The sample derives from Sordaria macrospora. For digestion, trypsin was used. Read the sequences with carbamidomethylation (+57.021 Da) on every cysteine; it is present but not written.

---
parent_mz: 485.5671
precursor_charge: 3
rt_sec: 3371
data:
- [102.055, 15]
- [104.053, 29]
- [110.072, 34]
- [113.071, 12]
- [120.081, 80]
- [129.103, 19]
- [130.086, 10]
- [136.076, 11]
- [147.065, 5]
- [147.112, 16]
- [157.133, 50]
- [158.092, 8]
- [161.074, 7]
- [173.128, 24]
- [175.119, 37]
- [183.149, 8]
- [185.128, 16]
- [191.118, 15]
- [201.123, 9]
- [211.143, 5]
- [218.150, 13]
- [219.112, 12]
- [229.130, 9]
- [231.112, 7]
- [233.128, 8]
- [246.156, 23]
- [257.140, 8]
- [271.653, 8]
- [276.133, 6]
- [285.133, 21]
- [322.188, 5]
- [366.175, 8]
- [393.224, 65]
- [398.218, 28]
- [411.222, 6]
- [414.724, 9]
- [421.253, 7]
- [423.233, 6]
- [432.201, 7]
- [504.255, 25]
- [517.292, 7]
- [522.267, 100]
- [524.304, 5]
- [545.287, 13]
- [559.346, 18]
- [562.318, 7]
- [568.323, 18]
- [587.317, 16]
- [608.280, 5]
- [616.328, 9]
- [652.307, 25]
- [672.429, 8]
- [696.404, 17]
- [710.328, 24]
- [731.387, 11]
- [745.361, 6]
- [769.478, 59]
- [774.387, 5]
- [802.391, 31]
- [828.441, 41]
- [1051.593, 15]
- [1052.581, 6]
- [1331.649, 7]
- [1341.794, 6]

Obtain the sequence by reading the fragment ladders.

Precursor m/z = 485.5671, charge = 3+, neutral mass = 1453.679 Da.

y ions, from the C-terminus, starting at water plus a proton (19.018):
y1 175.119: +156.101 = R
y2 246.156: +71.037 = A
y3 393.224: +147.068 = F
y4 522.267: +129.043 = E
y6 710.328: +188.061 = a mass that would fit G + M, or S + T
What remains between the final y ion and the whole peptide (MH+)? 744.36 = an open gap

Reading the b ions from the N-terminus, with a proton (1.007) as the start:
b ion 398.218: +397.211 = an open gap
b ion 545.287: +147.069 = F
b ion 616.328: +71.041 = A
b ion 745.361: +129.033 = E
b ion 802.391: +57.030 = G

Given the precursor mass, the b ion at 802.391 and the y ion at 522.267 break bonds that are 131.04 apart: M

These singly charged ions give only part of the sequence: <gap 397.211>FAEGMEFAR.

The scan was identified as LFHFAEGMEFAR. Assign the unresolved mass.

- LFH: calculated 397.211, observed 397.211
The whole peptide comes to 1453.681 Da, against 1453.679 measured.

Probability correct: 0.99
Annotated peaks: 102.055 = immonium E, 104.053 = immonium M, 110.072 = immonium H, 120.081 = immonium F, 158.092 = y1-NH3, 175.119 = y1, 191.118 = internal-FA-CO, 219.112 = internal-FA, 229.130 = y2-NH3, 246.156 = y2, 257.140 = internal-FH-CO, 285.133 = internal-FH, 393.224 = y3, 398.218 = b3, 432.201 = internal-FHF, 504.255 = y4-H2O, 517.292 = a4, 522.267 = y4, 545.287 = b4, 616.328 = b5, 710.328 = y6, 745.361 = b6, 774.387 = a7, 802.391 = b7